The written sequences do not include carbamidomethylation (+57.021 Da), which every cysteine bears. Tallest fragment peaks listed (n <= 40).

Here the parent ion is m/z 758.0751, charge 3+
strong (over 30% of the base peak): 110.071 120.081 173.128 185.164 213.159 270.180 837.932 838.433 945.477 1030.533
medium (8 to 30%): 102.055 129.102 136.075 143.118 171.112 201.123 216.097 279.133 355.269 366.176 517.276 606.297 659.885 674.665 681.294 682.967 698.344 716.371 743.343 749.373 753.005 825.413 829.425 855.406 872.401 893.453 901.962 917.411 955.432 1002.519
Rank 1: VLGLSQGSVSDMLSRPKPWSK
Match confidence: 0.90
Other contenders: none
Mods: none
Intensity explained: 64%
Bonds covered: 7 of 20
Precursor neutral mass: 2271.203 Da
Order not fixed by the main ion series: V1-L2, G7-V9, S10-K17, P18-K21
Peak annotations:
* 945.48 = y_17++
* 185.16 = a_2
* 1030.53 = y_19++
* 270.18 = b_3
* 838.43 = y_15++ isotope
* 837.93 = y_15++
* 213.16 = b_2
* 173.13 = internal-LS-CO
* 901.96 = y_16++
* 201.12 = internal-LS
* 129.10 = y_1-H2O
* 517.28 = y_4
* 893.45 = y_16-NH3++
* 143.12 = internal-LG-CO
* 716.37 = y_12++
* 171.11 = internal-LG
* 216.10 = internal-SQ
* 829.43 = y_15-NH3++

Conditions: Source species: Homo sapiens. Conditions of this sample: extract: whole proteome; method: triplex SILAC (light/medium/heavy), basic reversed-phase fractionation, Q Exactive; silac mix: light lenalidomide 1 uM, medium lenalidomide 10 uM, heavy DMSO; fraction: 06. Proteolysis: trypsin. Fragmentation technique: HCD.